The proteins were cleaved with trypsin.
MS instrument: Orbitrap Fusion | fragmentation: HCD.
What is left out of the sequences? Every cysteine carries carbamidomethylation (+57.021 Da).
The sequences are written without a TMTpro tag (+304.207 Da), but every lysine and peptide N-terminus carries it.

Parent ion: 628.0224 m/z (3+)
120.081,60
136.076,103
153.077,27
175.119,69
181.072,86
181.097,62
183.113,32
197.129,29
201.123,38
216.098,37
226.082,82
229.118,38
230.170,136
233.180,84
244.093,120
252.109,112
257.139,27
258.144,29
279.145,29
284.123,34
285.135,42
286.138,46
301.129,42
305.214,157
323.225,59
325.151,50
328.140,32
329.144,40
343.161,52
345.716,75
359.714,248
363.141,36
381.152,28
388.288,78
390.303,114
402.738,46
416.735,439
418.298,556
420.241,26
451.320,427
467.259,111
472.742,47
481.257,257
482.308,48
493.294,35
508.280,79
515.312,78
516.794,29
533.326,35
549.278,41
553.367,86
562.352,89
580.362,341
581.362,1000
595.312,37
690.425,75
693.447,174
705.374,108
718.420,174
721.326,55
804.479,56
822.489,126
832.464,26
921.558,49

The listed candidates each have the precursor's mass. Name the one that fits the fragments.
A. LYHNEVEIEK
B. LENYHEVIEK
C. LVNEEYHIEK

A
Matched b and y ions: 13 for A, 7 for B and 5 for C.

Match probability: 99%
Interpreted peaks: 451.320 [y1] | 580.362 [y2] | 693.447 [y3] | 822.489 [y4] | 921.558 [y5] | 418.298 [b1] | 581.362 [b2] | 718.420 [b3] | 359.714 [b3++] | 832.464 [b4] | 416.735 [b4++] | 481.257 [b5++] | 595.312 [b7++] | 562.352 [y2-H2O] | 804.479 [y4-H2O] | 402.738 [y4-H2O++] | 516.794 [y6-H2O++] | 472.742 [b5-NH3++] | 390.303 [a1] | 553.367 [a2] | 690.425 [a3] | 201.123 [internal EV-CO] | 216.098 [internal NE-CO] | 226.082 [internal NE-H2O] | 229.118 [internal EV] | 244.093 [internal NE] | 252.109 [internal HN] | 301.129 [internal YH] | 325.151 [internal NEV-H2O] | 343.161 [internal NEV] | 363.141 [internal HNE-H2O] | 381.152 [internal HNE] | 136.076 [Imm-Y] | 305.214 [cleaved tag]